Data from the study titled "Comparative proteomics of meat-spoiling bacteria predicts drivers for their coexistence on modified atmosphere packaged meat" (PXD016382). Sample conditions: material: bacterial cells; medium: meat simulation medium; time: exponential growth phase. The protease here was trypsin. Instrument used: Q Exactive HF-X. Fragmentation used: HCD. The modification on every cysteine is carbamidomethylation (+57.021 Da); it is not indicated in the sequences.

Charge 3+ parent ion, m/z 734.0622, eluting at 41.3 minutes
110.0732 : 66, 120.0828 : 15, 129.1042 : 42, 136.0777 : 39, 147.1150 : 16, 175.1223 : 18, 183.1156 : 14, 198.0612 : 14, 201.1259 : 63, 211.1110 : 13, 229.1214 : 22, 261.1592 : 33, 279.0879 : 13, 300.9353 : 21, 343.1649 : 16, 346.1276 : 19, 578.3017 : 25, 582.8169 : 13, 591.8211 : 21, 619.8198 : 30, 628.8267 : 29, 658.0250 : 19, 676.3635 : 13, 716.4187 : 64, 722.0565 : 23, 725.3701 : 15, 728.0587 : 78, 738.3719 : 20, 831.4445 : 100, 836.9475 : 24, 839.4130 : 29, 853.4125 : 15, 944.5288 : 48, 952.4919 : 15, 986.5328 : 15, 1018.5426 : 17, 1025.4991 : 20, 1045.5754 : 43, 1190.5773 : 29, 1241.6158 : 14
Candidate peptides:
- EVNGKVEYVHTIN[Deamidated]GSGLAVGR (90%)
Theoretical neutral mass: 2199.1284 Da
Share of listed intensity explained: 68%
Bond coverage: 9 of 20
From protein: Serine--tRNA ligase (serS, A0A1D2L135)
Protein positions: 371-391
Taxon: Brochothrix thermosphacta
Neutral mass: 2199.165 Da
Stretches of unproven order: E1-V2, G4-K5, V6-V9, G14-G20
Interpreted peaks: 110.07 -> imm. H; 136.08 -> imm. Y; 175.12 -> y1; 201.13 -> a2; 211.11 -> b2-H2O; 229.12 -> b2; 343.16 -> b3; 578.30 -> b10^2+; 582.82 -> y12-H2O^2+; 591.82 -> y12^2+; 619.82 -> b11-H2O^2+; 628.83 -> b11^2+; 658.03 -> y19^3+; 676.36 -> b12-H2O^2+; 716.42 -> y8; 728.06 -> precursor-H2O^3+; 831.44 -> y9; 836.95 -> y16^2+; 944.53 -> y10; 986.53 -> y19^2+; 1018.54 -> b9; 1045.58 -> y11